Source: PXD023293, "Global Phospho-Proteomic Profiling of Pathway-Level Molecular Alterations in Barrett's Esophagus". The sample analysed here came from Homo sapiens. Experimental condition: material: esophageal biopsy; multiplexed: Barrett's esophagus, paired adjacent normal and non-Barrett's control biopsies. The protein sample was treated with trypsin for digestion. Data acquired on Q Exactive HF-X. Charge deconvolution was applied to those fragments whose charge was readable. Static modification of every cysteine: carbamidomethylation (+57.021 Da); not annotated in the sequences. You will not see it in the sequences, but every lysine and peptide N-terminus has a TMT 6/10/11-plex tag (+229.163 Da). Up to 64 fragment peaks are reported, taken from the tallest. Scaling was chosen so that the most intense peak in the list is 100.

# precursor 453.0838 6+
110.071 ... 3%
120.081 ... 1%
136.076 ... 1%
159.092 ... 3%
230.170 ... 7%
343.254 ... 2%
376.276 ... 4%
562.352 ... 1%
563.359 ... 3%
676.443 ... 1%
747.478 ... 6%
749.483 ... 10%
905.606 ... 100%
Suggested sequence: FGQGVHHGLSEGWKETEK - 60%
Precursor neutral mass: 2712.459 Da
Labelled peaks: imm H 110.071, imm F 120.081, imm W 159.092, whole tag 230.170, y1 376.276